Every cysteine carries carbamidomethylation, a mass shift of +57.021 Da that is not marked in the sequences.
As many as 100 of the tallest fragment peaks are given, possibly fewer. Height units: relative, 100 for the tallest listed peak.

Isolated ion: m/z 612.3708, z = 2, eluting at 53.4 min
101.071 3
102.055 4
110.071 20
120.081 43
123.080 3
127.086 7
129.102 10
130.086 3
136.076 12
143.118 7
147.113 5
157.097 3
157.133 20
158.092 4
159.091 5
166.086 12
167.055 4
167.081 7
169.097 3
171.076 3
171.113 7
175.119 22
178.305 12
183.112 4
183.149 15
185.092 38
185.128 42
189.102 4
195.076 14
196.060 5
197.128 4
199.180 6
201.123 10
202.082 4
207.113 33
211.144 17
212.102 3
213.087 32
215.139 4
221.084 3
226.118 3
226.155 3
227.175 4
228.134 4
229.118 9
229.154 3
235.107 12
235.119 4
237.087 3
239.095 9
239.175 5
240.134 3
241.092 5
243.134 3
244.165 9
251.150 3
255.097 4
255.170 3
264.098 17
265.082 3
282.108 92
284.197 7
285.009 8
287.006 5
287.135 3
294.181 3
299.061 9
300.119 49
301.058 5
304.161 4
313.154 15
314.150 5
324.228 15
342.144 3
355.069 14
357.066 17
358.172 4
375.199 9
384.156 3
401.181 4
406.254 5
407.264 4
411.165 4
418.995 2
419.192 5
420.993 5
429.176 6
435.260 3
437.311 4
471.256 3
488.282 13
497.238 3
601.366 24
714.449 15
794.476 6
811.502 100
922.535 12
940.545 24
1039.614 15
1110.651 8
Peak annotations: y1 +R 175.119, y2 +E 304.161, y3 +A 375.199, y4 +L 488.282, y5 +L 601.366, y6 +L 714.449, y7 +P 811.502, y7(2+) 406.254, y8 +E 940.545, y9 +V 1039.614, y10 +A 1110.651, b2 +LA 185.128, b3 +V 284.197, y1-NH3 158.092, y2-NH3 287.135, y3-NH3 358.172, y4-NH3 471.256, y7-NH3 794.476, y8-H2O 922.535, a2 157.133, int PLL 324.228, int PLLL 437.311, Imm-E 102.055
Peptide candidates:
#1 LAVEPLLLAER, probability 99%
Modified residues: none; Molecular formula: C56H98N14O16; Monoisotopic mass: 1222.7285 Da; Precursor mass error: -1.2 ppm; Cleavages seen: 10 of 10; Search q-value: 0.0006; Protein match: NADH dehydrogenase [ubiquinone] 1 alpha subcomplex subunit 13 (O3P69_019298, A0AAW0SZC5); Position in protein: 68-78; Protein's organism: Scylla paramamosain; Measured neutral mass: 1222.727 Da

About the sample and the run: Taxonomy: Scylla paramamosain. enzyme=trypsin. These are HCD spectra acquired on Orbitrap Fusion Lumos.